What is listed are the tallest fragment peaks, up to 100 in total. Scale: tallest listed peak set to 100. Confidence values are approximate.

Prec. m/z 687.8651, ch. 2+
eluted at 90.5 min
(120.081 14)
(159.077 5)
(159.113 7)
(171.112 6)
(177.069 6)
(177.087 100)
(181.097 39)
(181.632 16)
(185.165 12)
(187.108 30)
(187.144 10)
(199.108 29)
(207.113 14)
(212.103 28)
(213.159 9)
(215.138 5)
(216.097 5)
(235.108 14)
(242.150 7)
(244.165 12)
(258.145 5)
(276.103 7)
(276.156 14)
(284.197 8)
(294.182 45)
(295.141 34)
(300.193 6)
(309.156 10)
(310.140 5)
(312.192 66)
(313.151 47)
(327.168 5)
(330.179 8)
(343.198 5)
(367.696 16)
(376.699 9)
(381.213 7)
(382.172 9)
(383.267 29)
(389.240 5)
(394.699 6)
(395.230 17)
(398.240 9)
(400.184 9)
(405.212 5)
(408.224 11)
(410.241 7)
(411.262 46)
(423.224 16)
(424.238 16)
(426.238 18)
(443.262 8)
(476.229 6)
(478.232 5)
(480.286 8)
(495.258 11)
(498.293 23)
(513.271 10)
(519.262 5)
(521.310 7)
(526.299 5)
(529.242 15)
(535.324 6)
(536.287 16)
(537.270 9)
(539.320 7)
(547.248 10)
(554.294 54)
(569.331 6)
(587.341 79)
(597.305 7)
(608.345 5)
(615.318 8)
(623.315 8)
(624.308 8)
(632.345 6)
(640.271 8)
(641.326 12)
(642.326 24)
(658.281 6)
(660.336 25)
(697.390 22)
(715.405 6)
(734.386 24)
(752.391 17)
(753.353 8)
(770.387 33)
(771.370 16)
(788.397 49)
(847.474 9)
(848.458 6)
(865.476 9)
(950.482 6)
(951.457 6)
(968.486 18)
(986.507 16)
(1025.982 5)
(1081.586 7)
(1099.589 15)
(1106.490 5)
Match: FSPNTLQPTIVSA
Est. probability: 0.99
Chemical formula: C62H99N15O20; Calculated mass: 1373.7191 Da; Precursor mass error: -2.5 ppm; Intensity explained: 57%; Bond coverage: 7 of 12; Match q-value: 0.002; Protein match: Small ribosomal subunit protein RACK1z (RACK1A, O24456); Location: 158-170; Species: Arabidopsis thaliana; Precursor neutral mass: 1373.716 Da; Cleavage: one end was not made by the enzyme
Peak assignments: 120.081 is Imm-F, 159.077 is y2-18, 177.087 is y2, 207.113 is a2, 235.108 is b2, 258.145 is y3-18, 276.156 is y3, 294.182 is int PTI-18, 295.141 is int PNT-18, 300.193 is int IVS, 309.156 is int QPT-18, 312.192 is int PTI, 313.151 is int PNT, 327.168 is int QPT, 343.198 is int TLQ, 389.240 is y4, 400.184 is int SPNT, 411.262 is int PTIV, 426.238 is int PNTL, 498.293 is int PTIVS, 529.242 is b5-18, 547.248 is b5, 554.294 is int PNTLQ, 569.331 is y6-18, 587.341 is y6, 632.345 is a6, 642.326 is b6-18, 660.336 is b6, 697.390 is y7-18, 715.405 is y7, 770.387 is b7-18, 771.370 is b7-17, 788.397 is b7, 968.486 is b9-18, 986.507 is b9, 1099.589 is b10

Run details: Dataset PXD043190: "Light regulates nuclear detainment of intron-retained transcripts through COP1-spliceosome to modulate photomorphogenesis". Source species: Arabidopsis thaliana. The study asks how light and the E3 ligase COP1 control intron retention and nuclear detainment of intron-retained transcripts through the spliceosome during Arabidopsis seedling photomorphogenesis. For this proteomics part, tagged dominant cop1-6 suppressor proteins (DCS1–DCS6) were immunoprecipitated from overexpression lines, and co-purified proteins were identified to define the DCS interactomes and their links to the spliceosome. Experimental condition: genotype: DCS1 overexpression (YFP tag); treatment: immunoprecipitation bait DCS1 (YFP tag). Proteins were digested with trypsin. Instrument: Orbitrap Fusion; fragmentation: HCD.